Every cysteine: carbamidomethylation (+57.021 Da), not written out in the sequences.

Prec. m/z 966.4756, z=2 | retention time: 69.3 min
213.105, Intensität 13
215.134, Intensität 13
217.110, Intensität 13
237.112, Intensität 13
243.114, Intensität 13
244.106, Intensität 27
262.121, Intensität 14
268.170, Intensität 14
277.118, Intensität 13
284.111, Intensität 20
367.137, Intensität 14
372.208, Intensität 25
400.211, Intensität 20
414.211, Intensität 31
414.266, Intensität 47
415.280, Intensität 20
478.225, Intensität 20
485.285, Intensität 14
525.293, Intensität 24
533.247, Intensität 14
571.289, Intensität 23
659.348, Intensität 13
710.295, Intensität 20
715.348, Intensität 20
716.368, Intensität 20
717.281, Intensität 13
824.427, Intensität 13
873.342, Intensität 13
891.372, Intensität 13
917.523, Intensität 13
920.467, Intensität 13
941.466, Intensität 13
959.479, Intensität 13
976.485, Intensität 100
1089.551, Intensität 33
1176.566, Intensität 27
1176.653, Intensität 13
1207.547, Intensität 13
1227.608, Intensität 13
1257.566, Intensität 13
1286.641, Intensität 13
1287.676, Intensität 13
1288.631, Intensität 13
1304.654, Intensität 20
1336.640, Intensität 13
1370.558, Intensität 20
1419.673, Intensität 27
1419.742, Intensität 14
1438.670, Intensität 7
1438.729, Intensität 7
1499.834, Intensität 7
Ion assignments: 414.27: y4, 715.35: y7 +GDE, 976.49: y10 +GGF, 1089.55: y11 +I, 1176.57: y12 +S, 1304.65: y13 +Q, 1419.67: y14 +D, 414.21: b4, 525.29: y5-H2O, 1286.64: y13-H2O, 1257.57: b13-NH3
Interpretation: IGWGVDQSIGGFGDEPGIK
Posterior probability: 0.90
Close rivals: none in contention
Elemental formula: C87H130N22O28
Precursor mass error: -3.0 ppm
Measured neutral mass: 1930.937 Da

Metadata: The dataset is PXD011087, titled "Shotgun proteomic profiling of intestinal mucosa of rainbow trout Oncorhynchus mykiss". The sample comes from Oncorhynchus mykiss. The sample: material: posterior intestinal mucosa; treatment: Yersinia ruckeri biotype 2 (A7959-11) bath exposure; time: 3 days post exposure; extract: FASP tryptic digest. The digesting enzyme was trypsin. Source instrument: TripleTOF 5600.